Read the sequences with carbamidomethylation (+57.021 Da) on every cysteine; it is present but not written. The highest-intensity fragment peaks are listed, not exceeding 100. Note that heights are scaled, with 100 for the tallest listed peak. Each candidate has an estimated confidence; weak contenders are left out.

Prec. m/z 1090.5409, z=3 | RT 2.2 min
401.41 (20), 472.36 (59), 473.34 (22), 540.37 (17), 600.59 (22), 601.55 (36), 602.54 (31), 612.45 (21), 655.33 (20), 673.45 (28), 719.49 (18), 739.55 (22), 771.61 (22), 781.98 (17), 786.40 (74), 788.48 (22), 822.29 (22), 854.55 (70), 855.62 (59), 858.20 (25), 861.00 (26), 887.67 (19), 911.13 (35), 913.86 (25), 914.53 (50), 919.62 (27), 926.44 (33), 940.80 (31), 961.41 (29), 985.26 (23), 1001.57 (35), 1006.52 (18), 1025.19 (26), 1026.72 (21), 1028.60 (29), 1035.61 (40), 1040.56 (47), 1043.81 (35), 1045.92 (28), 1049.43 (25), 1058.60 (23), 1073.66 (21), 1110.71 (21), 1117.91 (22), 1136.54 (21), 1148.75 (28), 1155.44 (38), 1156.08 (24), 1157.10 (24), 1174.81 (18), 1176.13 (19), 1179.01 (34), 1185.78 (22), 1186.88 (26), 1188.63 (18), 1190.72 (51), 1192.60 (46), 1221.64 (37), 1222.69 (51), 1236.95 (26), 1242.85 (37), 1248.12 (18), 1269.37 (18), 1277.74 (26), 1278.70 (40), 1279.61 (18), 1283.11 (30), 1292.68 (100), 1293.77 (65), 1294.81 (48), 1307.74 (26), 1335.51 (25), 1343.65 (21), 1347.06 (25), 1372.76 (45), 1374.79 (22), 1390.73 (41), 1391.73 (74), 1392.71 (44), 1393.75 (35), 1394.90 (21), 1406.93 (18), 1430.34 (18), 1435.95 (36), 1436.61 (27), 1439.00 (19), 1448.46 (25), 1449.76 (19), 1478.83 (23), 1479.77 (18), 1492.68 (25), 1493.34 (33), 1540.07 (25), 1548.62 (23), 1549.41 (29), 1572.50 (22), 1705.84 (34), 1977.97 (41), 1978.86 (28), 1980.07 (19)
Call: AGM(ox)VQGLLQEFSLSSQEGVALM(diox)CLAEALLR - good, 85%; or none of these - speculative, 15%
Formula: C139H233N37O47S3 | Intensity explained: 38% | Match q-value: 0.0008 | Neutral mass: 3268.601 Da | Residues the ladder does not order: A1-V4, Q5-L7, E10-F11, Q16-G18, L21-A25
Matched peaks: 401.41: y_3, 472.36: y_4, 473.34: y_4 iso1, 601.55: y_5, 655.33: b_7-H2O or y_6-NH3, 673.45: b_7, 739.55: b_14++, 786.40: b_8, 914.53: b_9, 940.80: y_17++, 1025.19: b_20++, 1040.56: y_19++, 1179.01: y_21++, 1190.72: b_11, 1221.64: y_10, 1242.85: y_22++, 1277.74: b_12, 1292.68: y_11, 1293.77: y_11 iso1, 1372.76: b_13-H2O, 1390.73: b_13, 1391.73: y_12, 1392.71: y_12 iso1, 1448.46: y_26++, 1449.76: a_14, 1548.62: b_29++, 1705.84: y_15, 1977.97: b_19, 1978.86: b_19 iso1

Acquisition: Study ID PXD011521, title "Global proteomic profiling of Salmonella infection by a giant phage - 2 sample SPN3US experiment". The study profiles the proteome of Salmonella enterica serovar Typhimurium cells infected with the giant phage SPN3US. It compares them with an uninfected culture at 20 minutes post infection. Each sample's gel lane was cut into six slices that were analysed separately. Protease used: trypsin. Which instrument? LTQ Orbitrap Velos. The fragment scans are low resolution (about ±0.5 m/z).